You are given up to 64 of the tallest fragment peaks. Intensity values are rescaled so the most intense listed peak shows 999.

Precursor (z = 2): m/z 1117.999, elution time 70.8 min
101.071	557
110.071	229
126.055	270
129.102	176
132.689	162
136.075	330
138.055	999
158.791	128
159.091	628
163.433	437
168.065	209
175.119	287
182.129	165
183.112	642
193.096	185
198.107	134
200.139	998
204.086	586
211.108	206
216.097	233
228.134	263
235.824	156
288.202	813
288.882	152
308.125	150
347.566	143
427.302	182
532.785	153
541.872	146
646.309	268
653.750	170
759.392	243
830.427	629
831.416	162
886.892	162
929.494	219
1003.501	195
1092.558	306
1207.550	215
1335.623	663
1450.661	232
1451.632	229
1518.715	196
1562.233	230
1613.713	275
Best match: GYSQDAYDGADYVALNEDLR - 0.99
Modifications: none
Matched intensity: 37%
Neutral mass: 2233.983 Da
Order not shown by the fragments: G1-S3, Q4-A6, G9-D11, N16-D18
Interpreted peaks: 288.202 (y(2)); 1335.623 (y(12)); 830.427 (y(7)); 101.071 (imm. Q); 136.075 (imm. Y); 1092.558 (y(9)); 175.119 (y(1)); 1613.713 (y(14)); 646.309 (y(5)); 759.392 (y(6)); 1450.661 (y(13)); 929.494 (y(8)); 193.096 (a(2)); 308.125 (b(3))

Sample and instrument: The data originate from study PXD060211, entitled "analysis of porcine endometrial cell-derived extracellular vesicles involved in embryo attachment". The sample was obtained from Sus scrofa domesticus. Conditions of this sample: strain: primary endometrial cells; material: extracellular vesicles from cell culture medium; medium: DMEM without fetal bovine serum. enzyme=trypsin. Which instrument? Q Exactive.